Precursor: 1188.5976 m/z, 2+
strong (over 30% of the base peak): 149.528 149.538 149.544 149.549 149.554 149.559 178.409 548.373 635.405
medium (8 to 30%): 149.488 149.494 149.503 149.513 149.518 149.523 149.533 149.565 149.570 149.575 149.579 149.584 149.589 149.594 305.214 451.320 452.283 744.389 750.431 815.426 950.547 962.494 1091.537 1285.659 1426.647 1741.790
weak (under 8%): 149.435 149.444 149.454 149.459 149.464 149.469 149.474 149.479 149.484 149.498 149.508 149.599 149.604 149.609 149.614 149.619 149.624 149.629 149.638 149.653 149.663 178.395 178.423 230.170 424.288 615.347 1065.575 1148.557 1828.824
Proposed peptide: [TMTpro]-FYEAFEGYDSIDSPK[TMTpro] (confident, 99%)
Elemental formula: C98[13C]14H160N18[15N]4O34
Calculated monoisotopic mass: 2375.1818 Da
Explained intensity: 25%
Bond coverage: 13 of 14
Protein's organism: Homo sapiens
Measured neutral mass: 2375.181 Da
Stretches of unproven order: S10-I11
Marked peaks: cleaved tag 305.214, a(1) 424.288, y(1) 451.320, b(1) 452.283, y(2) 548.373, b(2) 615.347, y(3) 635.405, b(3) 744.389, y(4) 750.431, b(4) 815.426, y(6) 950.547, b(5) 962.494, y(7) 1065.575, b(6) 1091.537, b(7) 1148.557, y(9) 1285.659, b(9) 1426.647, b(12) 1741.790, b(13) 1828.824

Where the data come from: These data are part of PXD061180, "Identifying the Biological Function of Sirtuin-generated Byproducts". Taxon: Homo sapiens. The sample: strain: HCT116; material: cell lysate; extract: soluble fraction after 48-58 °C heat gradient; multiplexed treatments: water control, O-acetyl-ADP-ribose, ADP-ribose, nicotinamide, NAD, AMP (1 mM each). The proteins were cleaved with trypsin. Fragment spectra were generated by HCD and measured on Orbitrap Fusion Lumos.